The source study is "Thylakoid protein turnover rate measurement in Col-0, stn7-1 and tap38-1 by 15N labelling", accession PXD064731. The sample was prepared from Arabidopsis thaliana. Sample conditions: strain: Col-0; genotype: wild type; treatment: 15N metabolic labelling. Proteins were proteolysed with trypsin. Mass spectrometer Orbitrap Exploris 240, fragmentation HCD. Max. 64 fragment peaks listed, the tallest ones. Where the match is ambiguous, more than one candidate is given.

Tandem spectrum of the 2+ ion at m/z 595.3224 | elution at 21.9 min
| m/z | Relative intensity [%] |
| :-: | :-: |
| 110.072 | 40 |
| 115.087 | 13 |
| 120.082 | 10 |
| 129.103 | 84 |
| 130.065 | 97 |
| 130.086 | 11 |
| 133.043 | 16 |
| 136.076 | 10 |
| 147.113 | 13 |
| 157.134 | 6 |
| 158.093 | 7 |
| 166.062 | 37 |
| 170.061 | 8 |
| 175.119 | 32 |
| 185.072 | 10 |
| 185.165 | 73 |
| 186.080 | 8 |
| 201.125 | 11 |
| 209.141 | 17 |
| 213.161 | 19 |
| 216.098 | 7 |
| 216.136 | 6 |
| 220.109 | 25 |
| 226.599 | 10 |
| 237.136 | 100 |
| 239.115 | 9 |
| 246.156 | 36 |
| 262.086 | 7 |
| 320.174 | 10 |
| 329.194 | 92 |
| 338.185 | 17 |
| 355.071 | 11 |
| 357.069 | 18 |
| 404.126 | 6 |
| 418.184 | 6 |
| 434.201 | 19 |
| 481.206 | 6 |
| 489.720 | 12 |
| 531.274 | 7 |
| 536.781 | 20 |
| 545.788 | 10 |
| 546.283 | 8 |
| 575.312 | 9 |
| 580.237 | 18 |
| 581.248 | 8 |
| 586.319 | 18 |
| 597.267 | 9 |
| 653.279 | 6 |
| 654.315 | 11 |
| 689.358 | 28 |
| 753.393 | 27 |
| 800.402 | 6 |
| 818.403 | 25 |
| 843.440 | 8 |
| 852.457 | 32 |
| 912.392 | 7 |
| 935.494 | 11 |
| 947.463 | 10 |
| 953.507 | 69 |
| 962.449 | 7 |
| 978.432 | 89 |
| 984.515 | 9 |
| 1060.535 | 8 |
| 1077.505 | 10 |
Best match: VHTVVLN(-nh3)DPGR
ID confidence: likely, 70%
Neutral mass: 1188.630 Da
What each peak is:
mz,ion
110.07,immonium H
158.09,y1-NH3
175.12,y1
209.14,a2
237.14,b2
320.17,b3-H2O
329.19,y3
338.19,b3
536.78,y10-H2O^2
545.79,y10^2
586.32,parent-H2O^2
654.32,y6
753.39,y7
843.44,b8-H2O
852.46,y8
935.49,y9-H2O
953.51,y9